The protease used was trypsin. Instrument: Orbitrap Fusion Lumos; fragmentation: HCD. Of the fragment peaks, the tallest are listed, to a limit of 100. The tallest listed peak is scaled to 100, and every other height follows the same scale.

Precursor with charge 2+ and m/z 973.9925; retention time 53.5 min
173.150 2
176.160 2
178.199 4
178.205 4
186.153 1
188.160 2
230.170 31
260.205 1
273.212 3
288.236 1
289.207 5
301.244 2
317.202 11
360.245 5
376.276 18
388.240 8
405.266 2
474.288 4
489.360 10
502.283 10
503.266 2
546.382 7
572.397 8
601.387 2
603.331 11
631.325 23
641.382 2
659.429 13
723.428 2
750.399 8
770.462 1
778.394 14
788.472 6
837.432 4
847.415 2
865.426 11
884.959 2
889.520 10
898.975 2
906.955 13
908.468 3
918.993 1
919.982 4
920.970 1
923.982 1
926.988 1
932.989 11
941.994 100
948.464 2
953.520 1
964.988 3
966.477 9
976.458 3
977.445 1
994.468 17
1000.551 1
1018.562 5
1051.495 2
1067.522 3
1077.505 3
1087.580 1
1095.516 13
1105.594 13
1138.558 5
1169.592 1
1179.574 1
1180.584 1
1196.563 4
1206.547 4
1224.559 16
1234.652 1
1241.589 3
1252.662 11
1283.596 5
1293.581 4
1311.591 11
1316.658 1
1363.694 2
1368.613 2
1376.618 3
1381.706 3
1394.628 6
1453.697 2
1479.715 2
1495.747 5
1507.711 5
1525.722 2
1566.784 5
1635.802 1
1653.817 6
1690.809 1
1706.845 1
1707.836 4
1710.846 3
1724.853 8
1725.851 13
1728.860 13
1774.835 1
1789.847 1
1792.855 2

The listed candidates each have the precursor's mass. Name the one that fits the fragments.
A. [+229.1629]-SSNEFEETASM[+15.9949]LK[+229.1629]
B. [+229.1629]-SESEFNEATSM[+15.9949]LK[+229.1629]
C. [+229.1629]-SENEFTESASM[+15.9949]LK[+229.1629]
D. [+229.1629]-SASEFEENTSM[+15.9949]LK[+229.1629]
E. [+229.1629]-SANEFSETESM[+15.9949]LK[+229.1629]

E
Number of matched b and y ions: 6 for A, 6 for B, 6 for C, 7 for D and 16 for E.

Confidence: 99%
Assigned peaks: 376.276 y1 | 489.360 y2 | 723.428 y4 | 953.520 y6 | 1169.592 y8 | 1316.658 y9 | 317.202 b1 | 388.240 b2 | 502.283 b3 | 631.325 b4 | 778.394 b5 | 865.426 b6 | 994.468 b7 | 1095.516 b8 | 1224.559 b9 | 1311.591 b10 | 572.397 y3-CH4SO | 659.429 y4-CH4SO | 788.472 y5-CH4SO | 889.520 y6-CH4SO | 1018.562 y7-CH4SO | 1105.594 y8-CH4SO | 1252.662 y9-CH4SO | 1381.706 y10-CH4SO | 1495.747 y11-CH4SO | 1566.784 y12-CH4SO | 847.415 b6-H2O | 976.458 b7-H2O | 977.445 b7-NH3 | 1077.505 b8-H2O | 1206.547 b9-H2O | 1293.581 b10-H2O | 1394.628 b11-CH4SO | 1507.711 b12-CH4SO | 289.207 a1 | 360.245 a2 | 474.288 a3 | 603.331 a4 | 750.399 a5 | 837.432 a6 | 966.477 a7 | 1067.522 a8 | 1196.563 a9 | 1283.596 a10 | 941.994 parent-CH4SO++ | 964.988 parent-H2O++ | 230.170 tag ion